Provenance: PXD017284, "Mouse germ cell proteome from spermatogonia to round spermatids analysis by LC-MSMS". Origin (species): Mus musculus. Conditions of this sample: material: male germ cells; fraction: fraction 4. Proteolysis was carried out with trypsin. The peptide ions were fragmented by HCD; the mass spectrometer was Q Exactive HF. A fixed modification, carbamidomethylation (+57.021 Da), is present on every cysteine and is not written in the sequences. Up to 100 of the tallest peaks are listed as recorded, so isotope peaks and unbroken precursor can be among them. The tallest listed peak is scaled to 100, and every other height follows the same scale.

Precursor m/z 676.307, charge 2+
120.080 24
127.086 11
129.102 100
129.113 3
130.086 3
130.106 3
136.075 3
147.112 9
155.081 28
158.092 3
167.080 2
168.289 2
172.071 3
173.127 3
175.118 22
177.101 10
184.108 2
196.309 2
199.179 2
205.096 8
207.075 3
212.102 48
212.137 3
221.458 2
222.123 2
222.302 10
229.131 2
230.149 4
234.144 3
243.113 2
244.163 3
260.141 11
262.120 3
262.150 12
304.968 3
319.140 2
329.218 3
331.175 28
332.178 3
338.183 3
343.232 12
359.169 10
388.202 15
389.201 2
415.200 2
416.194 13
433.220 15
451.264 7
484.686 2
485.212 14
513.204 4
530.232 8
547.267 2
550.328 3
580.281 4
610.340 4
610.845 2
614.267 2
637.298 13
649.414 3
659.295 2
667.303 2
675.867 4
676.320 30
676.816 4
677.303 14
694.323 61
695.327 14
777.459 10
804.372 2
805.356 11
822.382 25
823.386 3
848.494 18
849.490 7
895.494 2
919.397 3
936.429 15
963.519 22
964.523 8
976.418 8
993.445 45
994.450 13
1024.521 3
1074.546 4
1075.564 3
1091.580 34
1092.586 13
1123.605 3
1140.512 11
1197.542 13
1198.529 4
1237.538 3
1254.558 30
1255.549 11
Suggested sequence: PGGFGNQGGFGNSR - 0.99
Calculated mass: 1350.6065 Da
Intensity explained: 53%
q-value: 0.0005
Neutral mass: 1350.599 Da
Peptide ends: one end was not made by the enzyme
Order not fixed by the main ion series: none
Labelled peaks: 175.118 (y1) | 262.150 (y2) | 580.281 (y5) | 637.298 (y6) | 694.323 (y7) | 822.382 (y8) | 936.429 (y9) | 993.445 (y10) | 1140.512 (y11) | 1197.542 (y12) | 1254.558 (y13) | 155.081 (b2) | 212.102 (b3) | 359.169 (b4) | 416.194 (b5) | 530.232 (b6) | 919.397 (b10) | 976.418 (b11) | 158.092 (y1-NH3) | 415.200 (y4-H2O) | 804.372 (y8-H2O) | 805.356 (y8-NH3) | 1237.538 (y13-NH3) | 513.204 (b6-NH3) | 127.086 (a2) | 184.108 (a3) | 331.175 (a4) | 667.303 (parent-H2O^2) | 172.071 (GN internal) | 177.101 (GF-CO internal) | 205.096 (GF internal) | 262.120 (GGF internal) | 319.140 (FGN internal) | 120.080 (imm F) | 129.113 (imm R) | 332.178 (a4 isotope) | 695.327 (y7 isotope) | 823.386 (y8 isotope) | 994.450 (y10 isotope)